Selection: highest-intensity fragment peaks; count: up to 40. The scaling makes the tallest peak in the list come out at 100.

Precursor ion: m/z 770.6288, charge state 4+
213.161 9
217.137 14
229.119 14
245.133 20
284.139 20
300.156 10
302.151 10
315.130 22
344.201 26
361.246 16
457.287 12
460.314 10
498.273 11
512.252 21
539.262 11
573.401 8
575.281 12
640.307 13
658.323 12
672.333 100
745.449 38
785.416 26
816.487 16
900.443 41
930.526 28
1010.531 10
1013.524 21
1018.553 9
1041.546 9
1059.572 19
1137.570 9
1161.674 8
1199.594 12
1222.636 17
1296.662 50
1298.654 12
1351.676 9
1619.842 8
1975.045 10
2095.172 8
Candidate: GQEVMLNEALNVVEAMEYENAGDIVTLK
Estimated probability: 0.90
Runners-up: nothing close
Molecular formula: C132H215N33O47S2
Share of listed intensity explained: 38%
Protein: AAA ATPase forming ring-shaped complexes (arc, A0ABY3ZAC1)
Location: 135-162
Protein's organism: Streptomyces rimosus
Neutral mass: 3078.486 Da
Matched peaks: 300.156 [internal VEA] | 315.130 [b3+] | 344.201 [internal VML] | 361.246 [y3+] | 460.314 [y4+] | 573.401 [y5+] | 640.307 [b6-H2O+] | 658.323 [b6+] | 745.449 [y7+] | 816.487 [y8+] | 930.526 [y9+] | 1041.546 [y10-H2O+] | 1059.572 [y10+] | 1199.594 [b11+] | 1222.636 [y11+] | 1298.654 [b12+] | 1351.676 [y12+]

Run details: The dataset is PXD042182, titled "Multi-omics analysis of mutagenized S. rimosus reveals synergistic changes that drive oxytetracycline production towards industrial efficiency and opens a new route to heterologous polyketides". This sample is of Streptomyces rimosus subsp. rimosus origin. Sample details: material: cells. The enzyme used for digestion was trypsin. The peptides were measured on Q Exactive HF. The software merged each recognised isotope cluster into one peak at charge 1.